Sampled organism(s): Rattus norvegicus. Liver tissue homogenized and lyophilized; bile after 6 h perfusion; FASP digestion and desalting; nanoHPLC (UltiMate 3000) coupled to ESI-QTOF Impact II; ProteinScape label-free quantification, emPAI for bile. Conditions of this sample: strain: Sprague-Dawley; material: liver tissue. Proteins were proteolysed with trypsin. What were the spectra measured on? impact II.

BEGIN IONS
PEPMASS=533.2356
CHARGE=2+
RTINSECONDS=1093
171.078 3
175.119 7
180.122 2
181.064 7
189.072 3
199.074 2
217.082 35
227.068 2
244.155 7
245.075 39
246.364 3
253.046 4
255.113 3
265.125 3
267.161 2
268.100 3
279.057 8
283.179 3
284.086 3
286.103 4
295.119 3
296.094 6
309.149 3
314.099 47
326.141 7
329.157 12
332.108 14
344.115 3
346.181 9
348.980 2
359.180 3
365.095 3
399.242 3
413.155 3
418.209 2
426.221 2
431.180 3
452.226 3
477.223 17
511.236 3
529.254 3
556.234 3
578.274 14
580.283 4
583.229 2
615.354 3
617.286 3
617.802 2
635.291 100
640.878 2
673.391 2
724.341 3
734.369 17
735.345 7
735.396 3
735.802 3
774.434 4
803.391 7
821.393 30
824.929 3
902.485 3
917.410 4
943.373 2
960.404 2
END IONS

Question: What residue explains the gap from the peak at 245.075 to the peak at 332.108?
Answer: The interval measures 87.033 and matches serine (S), residue mass 87.032.

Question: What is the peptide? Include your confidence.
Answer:
* DESVGTMGNR [confident]

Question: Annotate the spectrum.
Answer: 175.119 y1, 217.082 a2, 227.068 b2-H2O, 245.075 b2, 309.149 y6-H2O++, 314.099 b3-H2O, 329.157 y3-NH3, 332.108 b3, 346.181 y3, 431.180 b4, 477.223 y4, 578.274 y5, 617.286 y6-H2O, 635.291 y6, 734.369 y7, 803.391 y8-H2O, 821.393 y8

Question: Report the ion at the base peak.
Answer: mz=635.291; ion=y6; description=the last 6 residues (GTMGNR), charge 1+

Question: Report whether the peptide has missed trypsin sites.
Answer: No.